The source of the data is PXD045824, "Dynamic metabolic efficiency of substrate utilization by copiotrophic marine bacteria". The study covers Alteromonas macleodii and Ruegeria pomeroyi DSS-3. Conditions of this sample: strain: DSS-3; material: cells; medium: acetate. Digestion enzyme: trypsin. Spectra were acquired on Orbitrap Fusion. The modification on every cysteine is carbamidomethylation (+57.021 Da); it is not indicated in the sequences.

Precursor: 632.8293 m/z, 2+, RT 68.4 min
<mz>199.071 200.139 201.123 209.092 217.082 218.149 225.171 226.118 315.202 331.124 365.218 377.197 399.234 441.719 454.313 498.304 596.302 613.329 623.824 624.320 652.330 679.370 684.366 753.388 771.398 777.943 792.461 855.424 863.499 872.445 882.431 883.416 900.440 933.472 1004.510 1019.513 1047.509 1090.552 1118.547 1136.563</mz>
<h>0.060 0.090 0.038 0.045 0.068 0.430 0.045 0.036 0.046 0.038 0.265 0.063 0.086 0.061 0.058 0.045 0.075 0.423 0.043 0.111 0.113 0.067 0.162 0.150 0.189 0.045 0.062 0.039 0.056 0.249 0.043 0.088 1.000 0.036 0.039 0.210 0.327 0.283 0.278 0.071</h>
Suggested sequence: RLEVDASEFAK, 99%
Theoretical neutral mass: 1263.6459 Da; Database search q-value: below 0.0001; Protein: Beta sliding clamp (dnaN, Q5LWV3); Order not shown by the fragments: R1-E3
Annotation: 218.149 is y(2), 365.218 is y(3), 652.330 is y(6), 399.234 is b(3), 498.304 is b(4), 613.329 is b(5), 684.366 is b(6), 771.398 is b(7), 900.440 is b(8), 1047.509 is b(9), 1118.547 is b(10), 200.139 is y(2)-18, 201.123 is y(2)-17, 596.302 is b(5)-17, 753.388 is b(7)-18, 377.197 is b(7)-18^2, 882.431 is b(8)-18, 883.416 is b(8)-17, 441.719 is b(8)-18^2, 872.445 is a(8), 1019.513 is a(9), 1090.552 is a(10), 623.824 is p-18^2, 624.320 is p-17^2, 199.071 is internal-SE-18, 217.082 is internal-SE